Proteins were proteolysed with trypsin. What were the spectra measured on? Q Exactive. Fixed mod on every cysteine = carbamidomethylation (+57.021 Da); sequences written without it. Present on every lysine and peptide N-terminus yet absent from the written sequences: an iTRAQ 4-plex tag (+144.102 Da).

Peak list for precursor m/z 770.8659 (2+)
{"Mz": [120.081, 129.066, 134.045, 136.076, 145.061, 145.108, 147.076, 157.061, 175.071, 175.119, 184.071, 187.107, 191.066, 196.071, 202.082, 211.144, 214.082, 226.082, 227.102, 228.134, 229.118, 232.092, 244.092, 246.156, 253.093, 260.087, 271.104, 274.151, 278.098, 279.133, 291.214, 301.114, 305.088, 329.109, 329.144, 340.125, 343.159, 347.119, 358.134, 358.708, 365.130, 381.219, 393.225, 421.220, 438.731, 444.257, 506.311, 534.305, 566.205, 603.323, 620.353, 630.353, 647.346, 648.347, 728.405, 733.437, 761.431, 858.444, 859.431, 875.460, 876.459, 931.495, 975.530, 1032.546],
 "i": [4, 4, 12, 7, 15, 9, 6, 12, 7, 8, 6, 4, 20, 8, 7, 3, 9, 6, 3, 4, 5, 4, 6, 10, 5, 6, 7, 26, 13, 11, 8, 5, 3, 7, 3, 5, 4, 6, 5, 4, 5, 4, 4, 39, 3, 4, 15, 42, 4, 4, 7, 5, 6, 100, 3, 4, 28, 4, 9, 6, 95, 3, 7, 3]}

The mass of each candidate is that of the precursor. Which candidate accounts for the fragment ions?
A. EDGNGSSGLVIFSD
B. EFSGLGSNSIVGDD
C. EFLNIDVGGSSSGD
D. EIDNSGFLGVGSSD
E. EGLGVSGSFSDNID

C, namely EFLNIDVGGSSSGD. Match counts for b and y ions: 2 for A, 3 for B, 13 for C, 3 for D and 3 for E.

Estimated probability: 0.99
Ion assignments:
m/z 120.081: immonium F
m/z 134.045: y1
m/z 145.061: internal GS
m/z 145.108: cleaved tag
m/z 147.076: internal SS-CO
m/z 157.061: internal SS-H2O
m/z 175.071: internal SS
m/z 184.071: internal GGS-H2O
m/z 191.066: y2
m/z 202.082: internal GGS
m/z 214.082: internal GSS-H2O
m/z 228.134: internal LN
m/z 229.118: internal ID
m/z 232.092: internal GSS
m/z 246.156: a1
m/z 260.087: y3-H2O
m/z 274.151: b1
m/z 278.098: y3
m/z 329.144: internal DVGG
m/z 343.159: internal NID
m/z 347.119: y4-H2O
m/z 365.130: y4
m/z 393.225: a2
m/z 421.220: b2
m/z 506.311: a3
m/z 534.305: b3
m/z 566.205: y7
m/z 620.353: a4
m/z 648.347: b4
m/z 733.437: a5
m/z 761.431: b5
m/z 858.444: b6-H2O
m/z 859.431: b6-NH3
m/z 876.459: b6
m/z 975.530: b7
m/z 1032.546: b8